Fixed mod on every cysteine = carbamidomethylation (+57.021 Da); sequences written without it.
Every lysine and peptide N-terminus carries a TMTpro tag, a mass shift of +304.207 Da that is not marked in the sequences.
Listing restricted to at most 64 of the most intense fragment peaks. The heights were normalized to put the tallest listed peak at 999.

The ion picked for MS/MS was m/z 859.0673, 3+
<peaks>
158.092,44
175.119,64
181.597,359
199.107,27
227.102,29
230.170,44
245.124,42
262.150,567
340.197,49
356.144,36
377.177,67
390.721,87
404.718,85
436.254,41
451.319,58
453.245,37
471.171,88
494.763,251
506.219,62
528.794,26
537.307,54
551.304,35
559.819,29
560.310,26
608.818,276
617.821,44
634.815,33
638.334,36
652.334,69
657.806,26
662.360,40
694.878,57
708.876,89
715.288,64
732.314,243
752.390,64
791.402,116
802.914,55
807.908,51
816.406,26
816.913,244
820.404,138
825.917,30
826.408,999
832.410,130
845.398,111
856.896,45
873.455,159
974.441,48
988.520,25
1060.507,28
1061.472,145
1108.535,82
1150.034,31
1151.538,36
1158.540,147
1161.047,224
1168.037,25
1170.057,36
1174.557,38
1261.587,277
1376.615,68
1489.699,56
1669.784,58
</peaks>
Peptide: MSREPT[Phospho]LDSISELPEEDSR
Estimated probability: 99%
Modified residues: phosphorylation on T6
Molecular formula: C97[13C]7H173N26[15N]2O43PS
Precursor mass error: -1.7 ppm
Bond coverage: 16 of 18
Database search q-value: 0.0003
From protein: Obscurin (Obscn, A2AAJ9)
Precursor neutral mass: 2574.180 Da
Stretches of unproven order: S2-R3, P14-E15
Interpreted peaks: 158.092 y1-17 | 175.119 y1 | 199.107 internal EP-28 | 227.102 internal EP | 245.124 y2-17 | 262.150 y2 | 340.197 b3^2 | 356.144 internal PEE | 377.177 y3 | 404.718 b4^2 | 436.254 b1 | 453.245 b5^2 | 471.171 internal PEED | 494.763 b6-98^2 | 506.219 y4 | 551.304 b7-98^2 | 608.818 b8-98^2 | 652.334 b9-98^2 | 657.806 b8^2 | 662.360 b3-17 | 708.876 b10-98^2 | 715.288 y6-17 | 732.314 y6 | 752.390 b11-98^2 | 791.402 b4-17 | 816.913 b12-98^2 | 826.408 precursor-98^3 | 845.398 y7 | 856.896 b12-18^2 | 873.455 b13-98^2 | 974.441 y8 | 988.520 b6-98 | 1061.472 y9 | 1108.535 b17-98^2 | 1174.557 y10 | 1261.587 y11 | 1376.615 y12 | 1489.699 y13 | 1669.784 y15-98

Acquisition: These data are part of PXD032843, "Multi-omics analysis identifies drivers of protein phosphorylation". organism=Mus musculus. Sample details: strain: Collaborative Cross strains (mixed in multiplex); material: heart; treatment: fasted 6 hours; extract: Fe-NTA phosphopeptide enrichment; multiplexed samples: male and female mice of 58 Collaborative Cross strains plus pooled reference. Peptides were produced with trypsin as the protease. Dissociation method: HCD.